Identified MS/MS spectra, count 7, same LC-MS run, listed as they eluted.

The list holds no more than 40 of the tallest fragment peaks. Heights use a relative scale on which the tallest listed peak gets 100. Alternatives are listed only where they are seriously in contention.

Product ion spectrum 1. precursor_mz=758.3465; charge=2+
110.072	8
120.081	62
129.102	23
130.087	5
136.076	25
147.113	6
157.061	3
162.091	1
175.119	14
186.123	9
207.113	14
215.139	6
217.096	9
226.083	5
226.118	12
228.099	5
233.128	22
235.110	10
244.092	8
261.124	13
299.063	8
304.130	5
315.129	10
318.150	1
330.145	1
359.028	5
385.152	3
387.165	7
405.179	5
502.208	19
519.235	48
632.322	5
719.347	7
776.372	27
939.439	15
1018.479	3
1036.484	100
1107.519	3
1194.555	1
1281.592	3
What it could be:
* FSSSAPYGSIPSC[+57.0215]R, probability 99%
Modifications: carbamidomethylation on C13
Matched intensity: 76%
Observed mass: 1514.678 Da
Explained peaks:
ion	m/z
y9	1036.484
imm(F)	120.081
y4	519.235
y7	776.372
imm(Y)	136.076
internal PY-CO	233.128
y4-NH3	502.208
y8	939.439
a2	207.113
y1	175.119
internal PY	261.124
b2	235.110
b2-H2O	217.096
y6	719.347
internal PYGS	405.179
b3-H2O	304.130
y5	632.322
y10	1107.519
y9-H2O	1018.479
y12	1281.592
y11	1194.555

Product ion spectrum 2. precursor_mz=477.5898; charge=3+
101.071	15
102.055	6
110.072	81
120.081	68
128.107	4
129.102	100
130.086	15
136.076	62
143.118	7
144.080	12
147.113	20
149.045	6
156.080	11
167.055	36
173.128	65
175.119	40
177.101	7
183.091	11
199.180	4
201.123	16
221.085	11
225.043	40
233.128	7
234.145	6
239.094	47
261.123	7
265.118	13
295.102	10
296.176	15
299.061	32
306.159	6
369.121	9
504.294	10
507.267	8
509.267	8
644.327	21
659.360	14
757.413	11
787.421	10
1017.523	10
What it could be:
* TVVNPYIHFGQR, probability 99%
Modifications: none
Matched intensity: 48%
Observed mass: 1429.748 Da
Explained peaks:
ion	m/z
imm(H)	110.072
imm(F)	120.081
a2	173.128
imm(Y)	136.076
y1	175.119
y5	644.327
b2	201.123
imm(Q)	101.071
y6	757.413
y8	1017.523
y4	507.267
y8²⁺	509.267
internal PY	261.123
internal PY-CO	233.128

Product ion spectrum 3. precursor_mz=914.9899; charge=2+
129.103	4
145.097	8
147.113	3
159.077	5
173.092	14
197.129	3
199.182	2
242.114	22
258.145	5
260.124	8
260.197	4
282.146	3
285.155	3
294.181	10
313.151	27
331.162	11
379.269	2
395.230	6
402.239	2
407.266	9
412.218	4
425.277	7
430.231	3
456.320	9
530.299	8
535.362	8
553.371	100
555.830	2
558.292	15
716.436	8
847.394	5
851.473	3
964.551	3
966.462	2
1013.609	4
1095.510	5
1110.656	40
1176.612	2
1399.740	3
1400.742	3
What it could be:
* TASAVSSDPPSLYPPVIK, probability 99%
Modifications: none
Matched intensity: 86%
Observed mass: 1827.965 Da
Explained peaks:
ion	m/z
y5	553.371
y10	1110.656
b4-H2O	313.151
b3-H2O	242.114
internal PPSLY	558.292
b2	173.092
b4	331.162
internal PPV	294.181
internal PPVI	407.266
y4	456.320
y6	716.436
b3	260.124
a2	145.097
internal PPSL	395.230
internal SAV	258.145
internal AS	159.077
y1-H2O	129.103
y2	260.197
b5-H2O	412.218
y9	1013.609
y1	147.113
y13 isotope	1400.742
b5	430.231
internal PV	197.129
y13	1399.740
internal PPS	282.146
y10²⁺	555.830

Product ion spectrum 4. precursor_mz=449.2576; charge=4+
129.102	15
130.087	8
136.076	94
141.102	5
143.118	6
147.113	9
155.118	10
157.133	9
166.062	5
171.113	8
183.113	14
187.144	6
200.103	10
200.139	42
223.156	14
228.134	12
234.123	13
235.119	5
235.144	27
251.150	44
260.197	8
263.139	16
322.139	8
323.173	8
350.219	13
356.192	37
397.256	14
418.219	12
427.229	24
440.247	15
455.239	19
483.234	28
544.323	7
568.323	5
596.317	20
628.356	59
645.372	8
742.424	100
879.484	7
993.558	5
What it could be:
* NLQAIYVLHPTFHLK, probability 99%
Modifications: none
Matched intensity: 75%
Observed mass: 1793.001 Da
Explained peaks:
ion	m/z
y6	742.424
imm(Y)	136.076
internal LH	251.150
a2	200.139
b3	356.192
internal HPTF	483.234
internal YV-CO	235.144
b4	427.229
internal PTFHL	596.317
internal YV	263.139
y7²⁺	440.247
y1-H2O	129.102
y3	397.256
internal LH-CO	223.156
internal VLH	350.219
b2	228.134
internal QA	200.103
y1	147.113
y2	260.197
y1-NH3	130.087
y5	645.372
y4	544.323
y7	879.484
internal HP	235.119

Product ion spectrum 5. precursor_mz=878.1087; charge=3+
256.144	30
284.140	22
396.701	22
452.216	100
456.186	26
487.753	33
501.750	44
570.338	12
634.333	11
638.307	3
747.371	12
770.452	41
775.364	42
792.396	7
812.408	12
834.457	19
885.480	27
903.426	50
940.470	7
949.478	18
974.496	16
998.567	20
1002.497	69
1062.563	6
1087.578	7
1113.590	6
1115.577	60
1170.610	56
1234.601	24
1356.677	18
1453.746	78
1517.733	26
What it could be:
* LGLC[+57.0215]HGHQVIPWGDLDSLAM[+15.9949]LQR, probability 90%
Modifications: carbamidomethylation on C4 and oxidation on M20
Matched intensity: 89%
Observed mass: 2631.304 Da
Explained peaks:
ion	m/z
b8²⁺	452.216
y13-CH4SO	1453.746
b9	1002.497
b10	1115.577
y11-CH4SO	1170.610
b8	903.426
b9²⁺	501.750
b7	775.364
y7-CH4SO	770.452
internal PW-CO	256.144
y8-CH4SO	885.480
internal PWGD	456.186
y13	1517.733
y11	1234.601
internal PW	284.140
y9-CH4SO	998.567
y7	834.457
y8	949.478
a9	974.496
a7	747.371
y5-CH4SO	570.338
y5	634.333
a10	1087.578
y10-CH4SO	1113.590
y9	1062.563
b6	638.307

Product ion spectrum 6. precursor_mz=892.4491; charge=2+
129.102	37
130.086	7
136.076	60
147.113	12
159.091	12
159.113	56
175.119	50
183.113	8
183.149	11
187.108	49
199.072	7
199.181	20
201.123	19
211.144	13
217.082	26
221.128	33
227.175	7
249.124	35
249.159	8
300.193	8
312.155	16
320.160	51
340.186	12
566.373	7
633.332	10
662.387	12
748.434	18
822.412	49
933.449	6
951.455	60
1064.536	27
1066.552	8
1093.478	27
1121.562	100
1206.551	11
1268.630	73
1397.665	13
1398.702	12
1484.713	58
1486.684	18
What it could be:
* SVISEFGLEC[+57.0215]SSSLLR, probability 99%
Modifications: carbamidomethylation on C10
Matched intensity: 61%
Observed mass: 1782.884 Da
Explained peaks:
ion	m/z
y10	1121.562
y11	1268.630
y8	951.455
y13	1484.713
a2	159.113
y1	175.119
y7	822.412
b2	187.108
y9	1064.536
internal SE	217.082
internal LL-CO	199.181
internal IS	201.123
y12	1397.665
y6	662.387
internal IS-H2O	183.113
b3	300.193
internal LL	227.175
internal SE-H2O	199.072
y8-H2O	933.449

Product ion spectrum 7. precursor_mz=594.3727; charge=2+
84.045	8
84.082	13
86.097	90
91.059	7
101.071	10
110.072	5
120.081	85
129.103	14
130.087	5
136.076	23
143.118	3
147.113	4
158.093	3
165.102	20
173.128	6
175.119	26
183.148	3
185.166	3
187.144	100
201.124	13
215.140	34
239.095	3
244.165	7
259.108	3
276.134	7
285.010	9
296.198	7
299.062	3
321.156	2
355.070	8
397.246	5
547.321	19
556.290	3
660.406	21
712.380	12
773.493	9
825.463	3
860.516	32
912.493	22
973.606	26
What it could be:
* TIISLLSITAR, probability 99%
Modifications: none
Matched intensity: 57%
Observed mass: 1186.731 Da
Explained peaks:
ion	m/z
a2	187.144
imm(L/I)	86.097
b2	215.140
y8	860.516
y9	973.606
y1	175.119
y6	660.406
y5	547.321
internal IS	201.124
y7	773.493
internal IS-CO	173.128
b4-H2O	397.246
y1-NH3	158.093

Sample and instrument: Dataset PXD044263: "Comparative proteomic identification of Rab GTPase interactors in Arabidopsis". In terms of species, the sample is from Arabidopsis thaliana. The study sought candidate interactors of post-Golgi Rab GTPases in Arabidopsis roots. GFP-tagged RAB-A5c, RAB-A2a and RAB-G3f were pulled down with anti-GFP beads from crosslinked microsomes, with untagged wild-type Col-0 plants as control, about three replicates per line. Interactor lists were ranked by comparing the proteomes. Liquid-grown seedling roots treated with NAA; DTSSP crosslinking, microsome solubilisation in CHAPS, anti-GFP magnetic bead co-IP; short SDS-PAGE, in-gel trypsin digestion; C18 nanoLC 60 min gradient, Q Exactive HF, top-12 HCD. Recorded for this sample: strain: Col-0; material: roots; treatment: naphthyl acetic acid; dose: 5 µM; time: 3 days after treatment (17 days growth); medium: 0.3x Murashige and Skoog, 1% sucrose, liquid; extract: anti-GFP co-immunoprecipitation of crosslinked microsomes. The sample was digested using trypsin.